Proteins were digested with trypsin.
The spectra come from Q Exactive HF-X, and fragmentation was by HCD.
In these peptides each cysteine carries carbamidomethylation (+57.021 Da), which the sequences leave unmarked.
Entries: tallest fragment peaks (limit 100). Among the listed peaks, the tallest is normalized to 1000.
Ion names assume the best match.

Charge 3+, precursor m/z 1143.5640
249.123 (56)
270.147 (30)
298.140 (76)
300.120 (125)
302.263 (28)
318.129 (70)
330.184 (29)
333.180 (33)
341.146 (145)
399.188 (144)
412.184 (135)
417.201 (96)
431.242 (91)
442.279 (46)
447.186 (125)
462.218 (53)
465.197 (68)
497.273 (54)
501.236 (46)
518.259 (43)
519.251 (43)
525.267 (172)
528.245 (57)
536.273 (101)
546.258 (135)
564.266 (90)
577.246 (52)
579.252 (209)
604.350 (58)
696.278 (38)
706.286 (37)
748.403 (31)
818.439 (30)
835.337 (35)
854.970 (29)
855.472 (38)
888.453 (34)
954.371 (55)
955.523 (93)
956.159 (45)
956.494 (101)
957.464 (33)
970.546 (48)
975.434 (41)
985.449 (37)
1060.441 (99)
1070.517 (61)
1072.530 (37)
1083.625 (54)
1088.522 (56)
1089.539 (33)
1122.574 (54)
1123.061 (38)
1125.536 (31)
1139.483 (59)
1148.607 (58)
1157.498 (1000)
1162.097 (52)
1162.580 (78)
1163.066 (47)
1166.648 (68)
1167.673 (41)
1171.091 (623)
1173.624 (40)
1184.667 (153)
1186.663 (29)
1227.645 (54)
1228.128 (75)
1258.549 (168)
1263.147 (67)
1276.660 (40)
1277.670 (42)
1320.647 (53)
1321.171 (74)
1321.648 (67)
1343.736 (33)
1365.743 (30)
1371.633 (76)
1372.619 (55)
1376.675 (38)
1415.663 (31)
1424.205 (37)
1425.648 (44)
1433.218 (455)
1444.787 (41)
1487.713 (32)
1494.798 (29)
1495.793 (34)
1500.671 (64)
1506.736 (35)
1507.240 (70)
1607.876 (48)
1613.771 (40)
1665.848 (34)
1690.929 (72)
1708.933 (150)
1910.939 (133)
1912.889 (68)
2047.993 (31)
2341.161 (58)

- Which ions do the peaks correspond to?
  249.12 -> int. TF; 298.14 -> b3-H2O+; 300.12 -> int. SET-H2O; 318.13 -> int. SET; 333.18 -> y3+; 341.15 -> int. PQD; 399.19 -> b4-H2O+; 412.18 -> int. PQDA; 417.20 -> b4+; 431.24 -> int. PPVH; 462.22 -> y4+; 465.20 -> int. SETF; 525.27 -> int. PQDAL; 536.27 -> a5+; 546.26 -> b5-H2O+; 564.27 -> b5+; 577.25 -> y5+; 579.25 -> y10++; 706.29 -> y6+; 835.34 -> y7+; 956.49 -> b18-NH3++; 975.43 -> b9+; 1060.44 -> y9+; 1070.52 -> b10-H2O+; 1088.52 -> b10+; 1122.57 -> y20++; 1139.48 -> y10-H2O+; 1157.50 -> y10+; 1162.10 -> y21-H2O++; 1162.58 -> y21-NH3++; 1171.09 -> y21++; 1227.65 -> y22++; 1258.55 -> y11+; 1263.15 -> y23++; 1320.65 -> y24++; 1371.63 -> y12+; 1424.21 -> y26-H2O++; 1433.22 -> y26++; 1500.67 -> y13+; 1506.74 -> y27++; 1507.24 -> y27++ iso1; 1613.77 -> y14+; 1910.94 -> y17+; 2047.99 -> y18+; 2341.16 -> y21+

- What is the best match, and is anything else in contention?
  VSETFPQDALPPVHPSLLELTPPQEEDEEGK
Certainty: 99%
Close rivals: none in contention